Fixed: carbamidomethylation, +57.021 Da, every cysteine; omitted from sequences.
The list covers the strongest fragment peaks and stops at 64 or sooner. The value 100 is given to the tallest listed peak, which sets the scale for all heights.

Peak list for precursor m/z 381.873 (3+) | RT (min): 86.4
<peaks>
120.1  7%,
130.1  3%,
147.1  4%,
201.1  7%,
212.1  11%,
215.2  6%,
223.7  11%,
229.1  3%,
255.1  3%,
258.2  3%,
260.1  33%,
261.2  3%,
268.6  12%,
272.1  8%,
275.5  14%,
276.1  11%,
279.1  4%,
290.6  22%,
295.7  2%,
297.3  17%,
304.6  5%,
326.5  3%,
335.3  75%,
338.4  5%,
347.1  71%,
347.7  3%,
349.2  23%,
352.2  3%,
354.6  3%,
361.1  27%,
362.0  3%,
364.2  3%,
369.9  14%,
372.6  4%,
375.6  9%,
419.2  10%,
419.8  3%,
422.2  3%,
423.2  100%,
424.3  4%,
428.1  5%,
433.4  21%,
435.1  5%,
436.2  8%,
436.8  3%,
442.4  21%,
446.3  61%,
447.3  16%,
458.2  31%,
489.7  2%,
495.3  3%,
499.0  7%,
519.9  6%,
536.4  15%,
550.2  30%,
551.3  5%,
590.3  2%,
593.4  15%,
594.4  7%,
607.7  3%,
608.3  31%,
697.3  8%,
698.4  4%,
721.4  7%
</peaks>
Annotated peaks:
147.1,y1
276.1,y2
423.2,y3
536.4,y4
268.6,y4(2+)
458.2,y7(2+)
229.1,b2
495.3,b4
608.3,b5
721.4,b6
361.1,b6(2+)
258.2,y2-H2O
201.1,a2
212.1,y3(2+) or b2-NH3
120.1,imm. F
424.3,y3 isotope
Match: DLHELIFEK (confident)
Chemical formula: C53H82N12O16 | Share of listed intensity explained: 31% | Bonds covered: 6 of 8 | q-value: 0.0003 | From protein: Nicotinate phosphoribosyltransferase (pncB, O32090) | Measured neutral mass: 1142.597 Da | Order not shown by the fragments: D1-L2, H3-E4

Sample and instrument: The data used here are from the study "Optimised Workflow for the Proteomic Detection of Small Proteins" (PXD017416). Sample origin: Bacillus subtilis subsp. subtilis str. 168. Experimental condition: strain: 168 trp+; material: cells; extract: trypsin digest; method: LTQ Orbitrap Elite, CID. Protease for the digest: trypsin. Fragmentation technique: CID. MS2 resolution: low (0.5 m/z tolerance).